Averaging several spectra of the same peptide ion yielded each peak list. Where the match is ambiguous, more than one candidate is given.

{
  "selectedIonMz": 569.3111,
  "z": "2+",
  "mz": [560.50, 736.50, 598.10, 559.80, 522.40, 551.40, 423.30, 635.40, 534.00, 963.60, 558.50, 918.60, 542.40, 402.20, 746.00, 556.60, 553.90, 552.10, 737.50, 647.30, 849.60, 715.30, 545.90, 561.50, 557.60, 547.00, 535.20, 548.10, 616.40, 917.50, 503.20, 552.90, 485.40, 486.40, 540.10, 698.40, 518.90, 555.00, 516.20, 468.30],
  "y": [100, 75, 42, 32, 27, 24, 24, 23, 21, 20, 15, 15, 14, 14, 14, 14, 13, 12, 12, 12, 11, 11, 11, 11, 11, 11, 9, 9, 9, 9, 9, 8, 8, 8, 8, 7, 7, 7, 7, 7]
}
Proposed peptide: SSNLTIVFEK
How sure: 99%
Elemental formula: C51H84N12O17 | Matched intensity: 48% | Bond coverage: 6 of 9 | Taxon: Schizosaccharomyces pombe | Stretches of unproven order: F8-K10
Fragment annotation: 402.20 [b4]; 423.30 [y3]; 485.40 [b5-18]; 503.20 [b5]; 522.40 [y4]; 560.50 [prec-18^2]; 616.40 [b6]; 635.40 [y5]; 698.40 [b7-17]; 736.50 [y6]; 737.50 [y6 M+1]; 849.60 [y7]; 963.60 [y8]

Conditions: The sample analysed here came from Schizosaccharomyces pombe. Method used for fragmentation: CID. The fragment scans are low resolution (about ±0.5 m/z).